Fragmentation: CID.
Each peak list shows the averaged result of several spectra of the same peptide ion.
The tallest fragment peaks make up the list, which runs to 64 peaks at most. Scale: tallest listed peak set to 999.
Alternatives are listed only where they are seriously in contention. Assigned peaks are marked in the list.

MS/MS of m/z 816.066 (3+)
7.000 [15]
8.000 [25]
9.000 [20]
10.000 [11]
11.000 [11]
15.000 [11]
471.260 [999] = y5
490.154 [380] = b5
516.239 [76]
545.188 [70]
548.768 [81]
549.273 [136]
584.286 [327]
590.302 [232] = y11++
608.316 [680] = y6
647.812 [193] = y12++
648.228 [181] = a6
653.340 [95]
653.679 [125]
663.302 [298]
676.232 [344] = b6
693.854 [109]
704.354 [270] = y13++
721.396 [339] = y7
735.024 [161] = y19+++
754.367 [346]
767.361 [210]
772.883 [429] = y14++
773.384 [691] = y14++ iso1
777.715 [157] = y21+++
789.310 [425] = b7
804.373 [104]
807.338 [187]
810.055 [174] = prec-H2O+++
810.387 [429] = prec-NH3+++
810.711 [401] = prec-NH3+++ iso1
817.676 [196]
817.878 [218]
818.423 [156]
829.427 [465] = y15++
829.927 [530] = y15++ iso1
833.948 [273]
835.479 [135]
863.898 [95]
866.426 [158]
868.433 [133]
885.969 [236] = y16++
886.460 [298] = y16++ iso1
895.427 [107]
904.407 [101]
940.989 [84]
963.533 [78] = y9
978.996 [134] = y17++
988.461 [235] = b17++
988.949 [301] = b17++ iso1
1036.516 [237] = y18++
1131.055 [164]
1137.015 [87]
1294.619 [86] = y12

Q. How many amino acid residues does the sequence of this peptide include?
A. Length: 22 residues.

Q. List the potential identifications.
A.
1) DAGMDWIIHLDTDELIHPAGAR | 99%